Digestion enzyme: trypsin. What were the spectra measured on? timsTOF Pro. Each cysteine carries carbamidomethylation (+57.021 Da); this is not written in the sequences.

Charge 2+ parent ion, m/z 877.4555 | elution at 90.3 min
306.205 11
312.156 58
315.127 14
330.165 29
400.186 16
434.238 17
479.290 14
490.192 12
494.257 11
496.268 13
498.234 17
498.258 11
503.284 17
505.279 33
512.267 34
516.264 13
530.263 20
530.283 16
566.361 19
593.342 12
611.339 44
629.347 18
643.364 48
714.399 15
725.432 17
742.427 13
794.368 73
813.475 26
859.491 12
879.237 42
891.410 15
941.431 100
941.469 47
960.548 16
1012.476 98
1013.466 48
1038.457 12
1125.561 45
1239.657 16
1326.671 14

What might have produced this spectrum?
VTEVSLLAFSDSATWK (0.99)

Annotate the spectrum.
mz,ion
941.431,y8
1012.476,y9
794.368,y7
312.156,b3-H2O
1125.561,y10
611.339,b6-H2O
505.279,y4
330.165,b3
813.475,b8
629.347,b6
498.234,y9-NH3++
434.238,y3
960.548,b9
516.264,b5
742.427,b7
498.258,b5-H2O

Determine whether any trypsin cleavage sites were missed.
No missed sites.

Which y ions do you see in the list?
y3, y4, y7, y8, y9 and y10.